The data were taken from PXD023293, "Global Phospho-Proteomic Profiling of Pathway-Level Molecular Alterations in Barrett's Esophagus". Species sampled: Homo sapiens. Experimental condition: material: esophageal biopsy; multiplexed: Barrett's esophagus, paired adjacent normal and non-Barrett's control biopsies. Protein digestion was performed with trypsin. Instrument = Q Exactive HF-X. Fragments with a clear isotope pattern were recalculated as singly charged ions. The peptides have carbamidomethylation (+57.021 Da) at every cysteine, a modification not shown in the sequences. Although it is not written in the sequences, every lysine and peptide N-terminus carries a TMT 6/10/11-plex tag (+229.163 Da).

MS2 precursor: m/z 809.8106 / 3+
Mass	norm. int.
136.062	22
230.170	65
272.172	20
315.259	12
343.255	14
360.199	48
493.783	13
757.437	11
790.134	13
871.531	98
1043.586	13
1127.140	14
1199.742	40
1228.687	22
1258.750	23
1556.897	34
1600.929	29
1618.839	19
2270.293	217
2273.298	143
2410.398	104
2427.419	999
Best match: LLKEQEIEDQKNPR (prob. 90%)
Modifications: only the fixed ones | Molecular formula: C98[13C]12H186N25[15N]3O32 | Intensity explained: 67% | Bond coverage: 5 of 13 | Species: Homo sapiens
Identified fragments:
272.172	y2
871.531	y5
493.783	y6++
1228.687	y8
343.255	b1
1199.742	b6
1556.897	b9
315.259	a1
2427.419	prec
230.170	cleaved tag